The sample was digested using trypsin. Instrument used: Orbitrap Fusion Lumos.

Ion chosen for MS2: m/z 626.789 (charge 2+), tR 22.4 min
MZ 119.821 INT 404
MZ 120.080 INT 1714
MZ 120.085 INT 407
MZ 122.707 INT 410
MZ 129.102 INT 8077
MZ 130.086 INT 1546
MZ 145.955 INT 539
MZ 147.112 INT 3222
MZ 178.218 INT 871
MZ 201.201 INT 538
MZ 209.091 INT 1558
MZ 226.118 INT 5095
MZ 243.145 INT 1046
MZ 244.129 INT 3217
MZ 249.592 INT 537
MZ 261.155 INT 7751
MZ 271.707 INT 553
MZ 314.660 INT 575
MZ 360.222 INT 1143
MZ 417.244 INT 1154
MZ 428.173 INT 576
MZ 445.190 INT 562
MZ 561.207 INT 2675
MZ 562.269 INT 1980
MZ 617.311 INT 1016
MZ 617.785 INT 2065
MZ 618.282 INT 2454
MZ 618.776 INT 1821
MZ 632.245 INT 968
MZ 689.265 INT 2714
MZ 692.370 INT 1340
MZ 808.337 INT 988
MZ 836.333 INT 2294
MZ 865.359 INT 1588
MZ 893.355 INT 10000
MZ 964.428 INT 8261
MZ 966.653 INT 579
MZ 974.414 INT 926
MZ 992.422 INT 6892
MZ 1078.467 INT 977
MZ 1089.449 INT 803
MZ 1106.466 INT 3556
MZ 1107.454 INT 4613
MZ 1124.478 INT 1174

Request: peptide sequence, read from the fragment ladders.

Precursor neutral mass is 1251.563 Da (m/z 626.789, charge state 2+).

From a start of water plus a proton (19.018), the y ions read from the C-terminal end:
y1 147.112: +128.094 = K
y2 261.155: +114.043 = N
y3 360.222: +99.067 = V
y4 417.244: +57.022 = G
y 692.370: +275.126 = a gap that could be F + Q, or K + M(+15.99)
Subtract the last y ion from the whole peptide (MH+): 560.20 = residues left unassigned

b series, reading in from the N-terminus, initial value a proton (1.007):
b 561.207: +560.200 = residues left unassigned
b 632.245: +71.038 = A
b 689.265: +57.020 = G
b 836.333: +147.068 = F
b 893.355: +57.022 = G
b 992.422: +99.067 = V
b 1106.466: +114.044 = N
Spacing between the final b ion and MH+ minus water: 128.09 = K

That gives [gap 560.200]AGFGVNK; these steps do not settle the rest.

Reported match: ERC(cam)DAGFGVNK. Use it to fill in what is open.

560.200 Da is ERC(cam)D, whose residues add up to 560.201.
Total: 1251.567 Da calculated, 1251.563 Da from the precursor.

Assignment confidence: 99%
Assigned peaks:
Imm-F 120.080
y1-H2O 129.102
y1-NH3 130.086
y1 147.112
y2-H2O 243.145
y2-NH3 244.129
y2 261.155
y3 360.222
y4 417.244
b3-H2O 428.173
b4 561.207
y10^2 562.269
precursor-H2O^2 617.785
precursor-H2O^2+i 618.282
b5 632.245
b6 689.265
y7 692.370
a7 808.337
b7 836.333
a8 865.359
b8 893.355
a9 964.428
b9-H2O 974.414
b9 992.422
a10 1078.467
b10 1106.466